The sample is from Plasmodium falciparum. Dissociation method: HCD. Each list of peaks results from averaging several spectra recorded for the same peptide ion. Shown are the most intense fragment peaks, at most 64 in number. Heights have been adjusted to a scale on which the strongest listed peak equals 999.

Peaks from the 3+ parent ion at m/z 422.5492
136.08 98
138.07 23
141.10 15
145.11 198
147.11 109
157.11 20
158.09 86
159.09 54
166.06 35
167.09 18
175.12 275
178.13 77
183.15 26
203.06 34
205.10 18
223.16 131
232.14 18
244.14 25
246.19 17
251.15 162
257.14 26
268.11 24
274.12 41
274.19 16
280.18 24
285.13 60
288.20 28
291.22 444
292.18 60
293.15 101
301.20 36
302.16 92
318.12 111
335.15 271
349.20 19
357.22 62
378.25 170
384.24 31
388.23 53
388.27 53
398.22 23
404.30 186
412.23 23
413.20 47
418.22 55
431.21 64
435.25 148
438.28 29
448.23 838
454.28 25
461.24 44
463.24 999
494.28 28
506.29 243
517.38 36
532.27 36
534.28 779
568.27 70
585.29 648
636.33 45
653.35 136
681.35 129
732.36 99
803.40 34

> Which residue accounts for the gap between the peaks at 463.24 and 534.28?
It works out to 71.04, which fits alanine (A) (residue mass 71.04).

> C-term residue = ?
R (arginine).

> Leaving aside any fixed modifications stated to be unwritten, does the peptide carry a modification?
Reportable modification: yes; an iTRAQ 4-plex tag on the N-terminus and carbamidomethylation on C8.

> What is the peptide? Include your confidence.
[+144.1021]-FGNAFHLC[+57.0215]R (confidence 99%)

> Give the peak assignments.
463.24 b3 | 448.23 y3 | 534.28 b4 | 585.29 y4 | 175.12 y1 | 335.15 y2 | 506.29 a4 | 145.11 intact tag | 251.15 internal-HL | 435.25 a3 | 653.35 a5 | 223.16 internal-HL-CO | 681.35 b5 | 318.12 y2-NH3 | 293.15 y4++ | 732.36 y5 | 158.09 y1-NH3 | 568.27 y4-NH3 | 431.21 y3-NH3 | 285.13 internal-FH | 292.18 b1 | 274.12 internal-LC[+57.0215] | 803.40 y6 | 257.14 internal-FH-CO | 398.22 internal-FHL | 157.11 y1-H2O | 349.20 b2